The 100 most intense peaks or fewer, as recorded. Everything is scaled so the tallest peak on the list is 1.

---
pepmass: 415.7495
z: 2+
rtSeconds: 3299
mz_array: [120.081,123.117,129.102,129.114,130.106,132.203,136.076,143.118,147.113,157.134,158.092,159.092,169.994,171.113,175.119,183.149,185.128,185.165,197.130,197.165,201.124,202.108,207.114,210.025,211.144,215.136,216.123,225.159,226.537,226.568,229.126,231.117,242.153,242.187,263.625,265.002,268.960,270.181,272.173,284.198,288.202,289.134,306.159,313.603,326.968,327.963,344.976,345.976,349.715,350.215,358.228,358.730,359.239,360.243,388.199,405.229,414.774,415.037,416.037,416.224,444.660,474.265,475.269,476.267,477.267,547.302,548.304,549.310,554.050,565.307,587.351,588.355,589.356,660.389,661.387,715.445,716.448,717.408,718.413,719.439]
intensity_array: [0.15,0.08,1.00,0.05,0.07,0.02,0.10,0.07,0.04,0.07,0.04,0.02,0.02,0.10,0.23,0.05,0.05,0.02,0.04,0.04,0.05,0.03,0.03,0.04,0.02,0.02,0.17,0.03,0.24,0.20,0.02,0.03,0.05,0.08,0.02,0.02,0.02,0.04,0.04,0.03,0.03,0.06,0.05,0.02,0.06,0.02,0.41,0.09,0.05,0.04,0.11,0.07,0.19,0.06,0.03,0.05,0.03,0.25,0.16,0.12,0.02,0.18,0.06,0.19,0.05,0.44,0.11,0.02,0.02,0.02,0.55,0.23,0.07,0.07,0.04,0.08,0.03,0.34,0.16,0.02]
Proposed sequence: LGIAAVMR - firm
Mods: none
Elemental formula: C36H67N11O9S
Calculated mass: 829.4844 Da
Share of listed intensity explained: 27%
Cleavages seen: 7 of 7
Observed mass: 829.484 Da
Order taken from the database: none
Identified fragments:
129.114  imm R
143.118  a(2)+
158.092  y(1)-NH3+
171.113  b(2)+
175.119  y(1)+
242.153  int(GIA)
284.198  b(3)+
289.134  y(2)-NH3+
306.159  y(2)+
388.199  y(3)-NH3+
405.229  y(3)+
476.267  y(4)+
477.267  y(4)+ isotope
547.302  y(5)+
548.304  y(5)+ isotope
549.310  y(5)+ 2nd isotope
660.389  y(6)+
661.387  y(6)+ isotope
717.408  y(7)+
718.413  y(7)+ isotope

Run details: Species: Fervidobacterium changbaicum. Conditions of this sample: strain: CBS-1; genome: CP026721. The proteins underwent trypsin digestion. Analysis was carried out on Orbitrap Exploris 480.